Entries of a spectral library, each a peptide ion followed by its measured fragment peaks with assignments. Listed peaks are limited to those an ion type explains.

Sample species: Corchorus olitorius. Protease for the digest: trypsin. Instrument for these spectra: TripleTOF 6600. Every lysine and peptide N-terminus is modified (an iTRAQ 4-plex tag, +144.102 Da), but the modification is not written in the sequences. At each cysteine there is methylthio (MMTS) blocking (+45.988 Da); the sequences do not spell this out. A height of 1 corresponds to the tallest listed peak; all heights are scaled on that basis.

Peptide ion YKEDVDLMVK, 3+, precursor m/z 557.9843
412.726 1.00 b4^2
1038.547 0.66 b6
291.211 0.53 y1
390.284 0.40 y2
521.333 0.20 y3
355.208 0.13 b3^2
580.374 0.13 b2
104.052 0.07 immonium M
963.518 0.07 y7
Confidence: confident, 99%

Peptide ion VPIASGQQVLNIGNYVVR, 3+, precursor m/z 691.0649
707.382 1.00 y6
454.315 0.91 b3
934.513 0.91 y8
1047.613 0.68 y9
525.353 0.66 b4
797.467 0.54 b7
925.532 0.54 b8
145.110 0.47 tag ion
594.375 0.47 b5-H2O
669.402 0.34 b6
136.073 0.30 immonium Y
820.468 0.25 y7
426.319 0.24 a3
1146.662 0.20 y10
244.177 0.20 b1
186.089 0.20 int GQ
274.193 0.20 y2
612.394 0.20 b5
633.336 0.17 y5-NH3
257.127 0.14 int QQ
Confidence: confident, 99%